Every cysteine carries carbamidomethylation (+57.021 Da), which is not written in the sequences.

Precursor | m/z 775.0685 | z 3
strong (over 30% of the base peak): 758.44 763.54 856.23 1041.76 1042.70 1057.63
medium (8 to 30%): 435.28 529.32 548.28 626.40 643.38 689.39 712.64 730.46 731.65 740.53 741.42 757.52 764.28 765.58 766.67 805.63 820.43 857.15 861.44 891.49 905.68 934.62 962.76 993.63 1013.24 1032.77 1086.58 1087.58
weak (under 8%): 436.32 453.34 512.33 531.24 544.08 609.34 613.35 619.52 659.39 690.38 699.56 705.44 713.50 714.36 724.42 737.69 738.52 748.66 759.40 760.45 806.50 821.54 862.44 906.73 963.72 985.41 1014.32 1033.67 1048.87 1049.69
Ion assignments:
y10	1086.58
y13++	712.64
y15++	805.63
y16++	856.23
y17++	905.68
y18++	962.76
y19++	1013.24
y20++	1041.76
b6	613.35
b7	714.36
y10 M+1	1087.58
What it could be: {"LQGTNVTAN(deam)SLHPGVVDTELTR": "70%"}
Precursor neutral mass: 2322.184 Da

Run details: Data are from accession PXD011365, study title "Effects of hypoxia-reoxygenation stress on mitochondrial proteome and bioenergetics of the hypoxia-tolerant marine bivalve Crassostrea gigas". Species: Magallana gigas. Digestion protease: trypsin. The fragment scans are low resolution (about ±0.5 m/z).